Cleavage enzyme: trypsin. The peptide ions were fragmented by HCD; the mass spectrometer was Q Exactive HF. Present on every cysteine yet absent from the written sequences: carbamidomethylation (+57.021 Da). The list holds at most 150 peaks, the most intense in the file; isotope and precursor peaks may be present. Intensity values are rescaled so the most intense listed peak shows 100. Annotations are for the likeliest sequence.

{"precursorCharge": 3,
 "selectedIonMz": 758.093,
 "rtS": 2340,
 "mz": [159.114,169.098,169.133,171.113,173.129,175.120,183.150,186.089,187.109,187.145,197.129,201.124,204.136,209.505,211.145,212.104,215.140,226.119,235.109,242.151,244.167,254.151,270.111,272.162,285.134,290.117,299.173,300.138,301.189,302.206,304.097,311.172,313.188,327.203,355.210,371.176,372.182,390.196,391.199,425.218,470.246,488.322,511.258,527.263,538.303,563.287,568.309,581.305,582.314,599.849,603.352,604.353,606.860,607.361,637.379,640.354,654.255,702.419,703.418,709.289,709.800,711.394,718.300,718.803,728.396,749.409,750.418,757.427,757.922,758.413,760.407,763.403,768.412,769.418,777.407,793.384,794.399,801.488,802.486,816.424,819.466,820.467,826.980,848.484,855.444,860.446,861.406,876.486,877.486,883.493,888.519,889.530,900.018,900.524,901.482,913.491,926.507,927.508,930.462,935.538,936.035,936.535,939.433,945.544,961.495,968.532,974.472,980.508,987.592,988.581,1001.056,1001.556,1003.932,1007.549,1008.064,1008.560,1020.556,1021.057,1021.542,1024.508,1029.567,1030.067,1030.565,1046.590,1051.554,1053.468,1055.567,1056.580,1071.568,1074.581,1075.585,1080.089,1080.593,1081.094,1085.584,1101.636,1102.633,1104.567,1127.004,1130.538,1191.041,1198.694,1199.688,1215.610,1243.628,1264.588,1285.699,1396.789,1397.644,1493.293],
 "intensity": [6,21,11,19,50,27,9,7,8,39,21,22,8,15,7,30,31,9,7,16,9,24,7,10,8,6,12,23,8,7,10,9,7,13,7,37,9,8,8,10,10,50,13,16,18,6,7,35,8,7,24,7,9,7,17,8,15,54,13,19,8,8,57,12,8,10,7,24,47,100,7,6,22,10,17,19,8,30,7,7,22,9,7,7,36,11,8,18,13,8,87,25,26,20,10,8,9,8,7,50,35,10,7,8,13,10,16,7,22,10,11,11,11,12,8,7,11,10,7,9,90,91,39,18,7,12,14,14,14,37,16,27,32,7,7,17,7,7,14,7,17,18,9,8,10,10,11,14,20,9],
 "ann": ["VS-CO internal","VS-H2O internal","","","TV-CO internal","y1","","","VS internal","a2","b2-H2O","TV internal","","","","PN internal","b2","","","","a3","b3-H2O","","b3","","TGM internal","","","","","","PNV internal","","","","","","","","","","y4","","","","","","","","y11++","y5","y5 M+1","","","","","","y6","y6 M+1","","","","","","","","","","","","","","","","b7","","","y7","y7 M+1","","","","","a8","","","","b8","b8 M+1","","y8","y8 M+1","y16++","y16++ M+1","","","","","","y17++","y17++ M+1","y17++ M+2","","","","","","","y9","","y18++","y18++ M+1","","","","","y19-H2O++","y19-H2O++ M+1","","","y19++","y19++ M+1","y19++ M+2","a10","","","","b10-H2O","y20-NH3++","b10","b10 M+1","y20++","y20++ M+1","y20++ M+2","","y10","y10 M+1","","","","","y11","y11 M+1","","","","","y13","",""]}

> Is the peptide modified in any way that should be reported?
No, none to report.

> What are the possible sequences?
{"ITGMAFRVPTPNVSVVDLTVR": 0.99}